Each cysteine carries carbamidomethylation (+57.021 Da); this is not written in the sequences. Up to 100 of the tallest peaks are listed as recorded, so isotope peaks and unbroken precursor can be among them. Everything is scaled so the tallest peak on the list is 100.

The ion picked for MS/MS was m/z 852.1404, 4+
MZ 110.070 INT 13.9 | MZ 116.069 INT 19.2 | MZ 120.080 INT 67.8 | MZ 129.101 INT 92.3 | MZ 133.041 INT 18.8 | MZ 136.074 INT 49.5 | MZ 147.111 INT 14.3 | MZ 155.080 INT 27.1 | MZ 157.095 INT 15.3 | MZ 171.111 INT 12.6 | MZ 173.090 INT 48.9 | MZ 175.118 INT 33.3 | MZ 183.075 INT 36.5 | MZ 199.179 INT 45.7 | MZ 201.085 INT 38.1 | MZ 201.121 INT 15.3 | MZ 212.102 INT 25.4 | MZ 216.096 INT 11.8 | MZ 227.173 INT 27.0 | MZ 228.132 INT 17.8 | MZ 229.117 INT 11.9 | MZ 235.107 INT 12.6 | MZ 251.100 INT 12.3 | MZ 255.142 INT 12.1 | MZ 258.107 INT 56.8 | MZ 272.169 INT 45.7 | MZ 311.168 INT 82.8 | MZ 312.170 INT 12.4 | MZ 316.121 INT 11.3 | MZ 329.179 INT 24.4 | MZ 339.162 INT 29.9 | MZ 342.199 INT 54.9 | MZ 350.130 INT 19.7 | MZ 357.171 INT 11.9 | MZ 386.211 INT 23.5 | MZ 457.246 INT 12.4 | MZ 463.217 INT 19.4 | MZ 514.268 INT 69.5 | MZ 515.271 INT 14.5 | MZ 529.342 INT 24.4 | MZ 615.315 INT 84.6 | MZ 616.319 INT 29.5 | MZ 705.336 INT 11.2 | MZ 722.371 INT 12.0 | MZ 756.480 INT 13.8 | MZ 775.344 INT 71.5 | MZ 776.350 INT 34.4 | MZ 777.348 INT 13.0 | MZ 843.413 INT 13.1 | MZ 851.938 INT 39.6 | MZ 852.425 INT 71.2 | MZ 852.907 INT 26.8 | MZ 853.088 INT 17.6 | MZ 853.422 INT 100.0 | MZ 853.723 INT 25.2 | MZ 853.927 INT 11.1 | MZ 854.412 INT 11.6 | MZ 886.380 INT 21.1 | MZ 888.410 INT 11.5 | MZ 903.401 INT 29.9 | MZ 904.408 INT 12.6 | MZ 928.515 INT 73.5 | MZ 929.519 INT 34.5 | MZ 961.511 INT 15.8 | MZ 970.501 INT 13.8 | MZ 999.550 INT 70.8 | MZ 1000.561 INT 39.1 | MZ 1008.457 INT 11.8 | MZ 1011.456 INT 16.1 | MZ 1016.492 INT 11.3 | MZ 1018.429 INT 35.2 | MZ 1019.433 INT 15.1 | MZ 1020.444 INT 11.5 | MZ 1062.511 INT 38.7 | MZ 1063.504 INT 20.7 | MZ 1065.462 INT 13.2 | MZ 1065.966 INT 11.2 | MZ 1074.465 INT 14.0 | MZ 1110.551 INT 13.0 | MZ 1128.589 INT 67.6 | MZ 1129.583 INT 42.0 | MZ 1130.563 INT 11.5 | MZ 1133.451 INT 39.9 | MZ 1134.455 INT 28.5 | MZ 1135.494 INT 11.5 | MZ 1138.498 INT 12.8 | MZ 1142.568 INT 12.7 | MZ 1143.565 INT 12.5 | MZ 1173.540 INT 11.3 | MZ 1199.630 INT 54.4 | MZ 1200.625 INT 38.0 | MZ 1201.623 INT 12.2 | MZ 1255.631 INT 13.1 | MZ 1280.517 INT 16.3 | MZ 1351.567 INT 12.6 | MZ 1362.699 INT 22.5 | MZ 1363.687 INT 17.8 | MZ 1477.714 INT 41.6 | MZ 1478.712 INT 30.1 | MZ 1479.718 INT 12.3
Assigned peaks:
| m/z | ion |
|---|---|
| 175.118 | y1 +R |
| 272.169 | y2 +P |
| 386.211 | y3 +N |
| 457.246 | y4 +A |
| 514.268 | y5 +G |
| 615.315 | y6 +T |
| 775.344 | y7 +C |
| 903.401 | y8 +Q |
| 1018.429 | y9 +D |
| 1133.451 | y10 +D |
| 1280.517 | y11 +F |
| 1351.567 | y12 +A |
| 201.085 | b2 +EA |
| 258.107 | b3 +G |
| 357.171 | b4 +V |
| 255.142 | y2-NH3 |
| 886.380 | y8-NH3 |
| 183.075 | b2-H2O |
| 339.162 | b4-H2O |
| 173.090 | a2 |
| 329.179 | a4 |
| 228.132 | int. AGV |
| 110.070 | imm H |
| 120.080 | imm F |
| 133.041 | imm C(cam) |
| 515.271 | y5 M+1 |
| 616.319 | y6 M+1 |
| 776.350 | y7 M+1 |
| 777.348 | y7 M+2 |
| 904.408 | y8 M+1 |
| 1019.433 | y9 M+1 |
| 1020.444 | y9 M+2 |
| 1134.455 | y10 M+1 |
Suggested sequence: EAGVQEADFLAHVDKLSEDAFDDQCTGANPR (confidence 99%)
Chemical formula: C143H217N41O54S | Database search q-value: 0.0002 | Observed mass: 3404.532 Da | Residues whose order the peaks leave open: E1-A2, Q5-D19

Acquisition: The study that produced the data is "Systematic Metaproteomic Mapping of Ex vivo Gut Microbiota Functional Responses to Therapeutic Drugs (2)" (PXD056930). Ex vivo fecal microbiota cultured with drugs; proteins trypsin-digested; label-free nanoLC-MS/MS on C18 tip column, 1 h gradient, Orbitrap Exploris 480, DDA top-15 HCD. Recorded for this sample: organism: human gut metagenome; material: feces (ex vivo cultured gut microbiota). The protease here was trypsin. Which instrument and fragmentation? Orbitrap Exploris 480 and HCD.